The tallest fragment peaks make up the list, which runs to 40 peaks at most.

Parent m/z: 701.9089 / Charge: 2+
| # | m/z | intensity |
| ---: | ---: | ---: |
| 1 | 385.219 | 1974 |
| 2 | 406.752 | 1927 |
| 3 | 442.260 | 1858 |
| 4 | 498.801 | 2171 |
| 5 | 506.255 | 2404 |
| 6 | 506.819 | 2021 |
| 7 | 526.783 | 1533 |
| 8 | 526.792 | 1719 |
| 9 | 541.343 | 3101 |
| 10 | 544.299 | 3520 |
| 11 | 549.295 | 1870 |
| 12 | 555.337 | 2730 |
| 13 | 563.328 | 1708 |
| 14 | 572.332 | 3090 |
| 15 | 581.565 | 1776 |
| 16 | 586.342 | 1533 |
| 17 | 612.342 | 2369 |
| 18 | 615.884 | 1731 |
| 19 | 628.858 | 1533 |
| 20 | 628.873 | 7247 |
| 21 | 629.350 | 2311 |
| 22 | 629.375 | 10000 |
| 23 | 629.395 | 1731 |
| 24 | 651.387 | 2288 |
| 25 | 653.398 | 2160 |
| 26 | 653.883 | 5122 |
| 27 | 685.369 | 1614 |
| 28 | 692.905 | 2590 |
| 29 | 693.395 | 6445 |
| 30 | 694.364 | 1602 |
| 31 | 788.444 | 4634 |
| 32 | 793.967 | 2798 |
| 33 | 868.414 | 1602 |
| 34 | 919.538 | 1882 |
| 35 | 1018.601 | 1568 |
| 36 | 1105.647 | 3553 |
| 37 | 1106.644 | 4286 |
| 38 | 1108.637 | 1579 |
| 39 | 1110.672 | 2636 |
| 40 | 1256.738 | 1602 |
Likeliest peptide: PTVSVKRDLLFQ
ID confidence: 0.99
Lower-ranked matches: none close
Modified residues: none
Bond coverage: 7 of 11
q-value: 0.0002
Protein: Phenylalanine--tRNA ligase beta subunit (Farsb, Q9WUA2)
Location: 2-13
Taxon: Mus musculus
Neutral mass: 1401.803 Da
Order not fixed by the main ion series: P1-V3, K6-D8
Annotation:
mz,ion
629.375,b11++ isotope
628.873,b11++
693.395,precursor-NH3++
1106.644,y9 isotope
1105.647,y9
555.337,b10++
692.905,precursor-H2O++
498.801,b9++
385.219,int RDL
919.538,y7
442.260,b8++
1256.738,b11
1018.601,y8

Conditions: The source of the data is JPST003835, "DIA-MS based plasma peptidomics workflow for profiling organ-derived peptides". The sample is from Mus musculus. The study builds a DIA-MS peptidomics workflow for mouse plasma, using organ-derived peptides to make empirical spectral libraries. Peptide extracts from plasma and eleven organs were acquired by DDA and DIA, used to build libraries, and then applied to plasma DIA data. Digestion enzyme: none used. Source instrument: timsTOF HT.